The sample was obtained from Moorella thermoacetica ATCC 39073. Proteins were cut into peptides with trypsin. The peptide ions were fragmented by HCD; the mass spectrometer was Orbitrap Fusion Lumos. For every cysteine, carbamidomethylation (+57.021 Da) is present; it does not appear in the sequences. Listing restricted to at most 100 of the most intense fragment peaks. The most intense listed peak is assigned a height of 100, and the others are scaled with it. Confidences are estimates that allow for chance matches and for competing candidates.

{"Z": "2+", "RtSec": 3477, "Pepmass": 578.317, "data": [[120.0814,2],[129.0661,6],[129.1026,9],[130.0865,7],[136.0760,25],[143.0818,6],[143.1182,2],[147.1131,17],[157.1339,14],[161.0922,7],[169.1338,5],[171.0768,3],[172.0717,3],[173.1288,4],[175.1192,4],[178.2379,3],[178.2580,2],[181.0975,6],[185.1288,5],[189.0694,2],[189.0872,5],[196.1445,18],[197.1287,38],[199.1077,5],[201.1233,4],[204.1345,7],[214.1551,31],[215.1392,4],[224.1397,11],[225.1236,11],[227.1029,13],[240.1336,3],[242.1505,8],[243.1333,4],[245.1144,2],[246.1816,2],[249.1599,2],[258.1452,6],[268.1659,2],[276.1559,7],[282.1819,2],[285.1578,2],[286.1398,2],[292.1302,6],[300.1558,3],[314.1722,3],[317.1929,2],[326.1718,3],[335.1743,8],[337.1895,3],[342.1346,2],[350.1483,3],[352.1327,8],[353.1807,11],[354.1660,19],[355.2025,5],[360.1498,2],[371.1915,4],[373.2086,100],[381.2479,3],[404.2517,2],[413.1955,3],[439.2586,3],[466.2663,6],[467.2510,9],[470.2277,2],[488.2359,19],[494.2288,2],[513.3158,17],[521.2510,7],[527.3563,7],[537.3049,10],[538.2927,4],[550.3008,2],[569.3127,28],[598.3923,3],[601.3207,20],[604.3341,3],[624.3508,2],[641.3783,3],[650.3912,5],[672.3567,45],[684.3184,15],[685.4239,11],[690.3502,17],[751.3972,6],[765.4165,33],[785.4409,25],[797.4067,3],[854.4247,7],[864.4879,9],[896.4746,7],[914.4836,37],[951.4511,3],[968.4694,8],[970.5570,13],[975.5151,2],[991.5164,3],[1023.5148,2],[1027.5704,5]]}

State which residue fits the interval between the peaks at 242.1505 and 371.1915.
It works out to 129.0410, which fits glutamate (E) (residue mass 129.0426).

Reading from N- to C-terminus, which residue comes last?
K, lysine.

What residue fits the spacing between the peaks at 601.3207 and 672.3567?
The two peaks differ by 71.0360; this matches alanine (A), residue mass 71.0371.

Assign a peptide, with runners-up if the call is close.
QIELALDPEK
Certainty: firm

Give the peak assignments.
147.1131 = y1, 276.1559 = y2, 373.2086 = y3, 488.2359 = y4, 601.3207 = y5, 672.3567 = y6, 785.4409 = y7, 914.4836 = y8, 1027.5704 = y9, 242.1505 = b2, 371.1915 = b3, 129.1026 = y1-H2O, 130.0865 = y1-NH3, 258.1452 = y2-H2O, 355.2025 = y3-H2O, 470.2277 = y4-H2O, 896.4746 = y8-H2O, 224.1397 = b2-H2O, 225.1236 = b2-NH3, 353.1807 = b3-H2O, 354.1660 = b3-NH3, 466.2663 = b4-H2O, 467.2510 = b4-NH3, 537.3049 = b5-H2O, 538.2927 = b5-NH3, 650.3912 = b6-H2O, 765.4165 = b7-H2O, 991.5164 = b9-H2O, 214.1551 = a2, 569.3127 = precursor-H2O++, 157.1339 = int(LA-CO), 185.1288 = int(LA), 199.1077 = int(PE-CO), 215.1392 = int(IE-CO), 227.1029 = int(PE), 243.1333 = int(IE), 300.1558 = int(ALD), 314.1722 = int(ELA), 326.1718 = int(LDP)
Likely interfering peptide: MGYIPVTDMK, 2+, precursor 577.78. Ions: 189.0694 = b2, 352.1327 = b3, 494.2288 = y4, 690.3502 = y6, 1023.5148 = y9